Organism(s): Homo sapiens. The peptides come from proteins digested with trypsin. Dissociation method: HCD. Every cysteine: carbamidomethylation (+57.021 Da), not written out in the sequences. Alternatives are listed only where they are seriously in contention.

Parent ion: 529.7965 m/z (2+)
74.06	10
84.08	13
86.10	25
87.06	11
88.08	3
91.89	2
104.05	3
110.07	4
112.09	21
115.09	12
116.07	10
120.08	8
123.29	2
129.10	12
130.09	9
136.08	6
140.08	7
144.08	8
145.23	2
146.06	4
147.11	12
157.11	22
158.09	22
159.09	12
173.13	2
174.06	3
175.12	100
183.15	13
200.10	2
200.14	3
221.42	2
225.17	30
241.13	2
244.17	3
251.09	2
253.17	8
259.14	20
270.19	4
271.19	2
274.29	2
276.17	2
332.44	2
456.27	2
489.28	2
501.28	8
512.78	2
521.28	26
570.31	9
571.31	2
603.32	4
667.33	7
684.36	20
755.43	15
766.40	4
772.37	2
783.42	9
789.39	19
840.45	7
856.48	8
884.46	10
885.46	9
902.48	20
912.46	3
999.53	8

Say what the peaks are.
74.06: imm. T, 86.10: imm. L/I, 87.06: imm. N, 112.09: imm. R-NH3, 157.11: y1-H2O, 158.09: y1-NH3, 159.09: imm. W, 175.12: y1, 253.17: b2-NH3, 259.14: y2-NH3, 270.19: b2, 276.17: y2, 456.27: b3, 489.28: y4, 521.28: precursor-NH3^2, 570.31: b4, 603.32: y5, 667.33: b5-NH3, 684.36: b5, 755.43: a6, 766.40: b6-NH3, 772.37: y6-NH3, 783.42: b6, 789.39: y6, 856.48: a7, 884.46: b7, 885.46: y7-NH3, 902.48: y7

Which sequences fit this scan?
RIWNNVTR [confident, 99%]

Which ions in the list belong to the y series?
y1, y2, y4, y5, y6 and y7.

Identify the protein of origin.
Valine--tRNA ligase (VARS1, P26640), residues 182 to 189.

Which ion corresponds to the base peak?
The signal at m/z 175.12 is annotated y1: the last residue (R), charge 1+.

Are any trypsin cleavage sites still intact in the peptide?
Yes; the enzyme missed 1, after R1.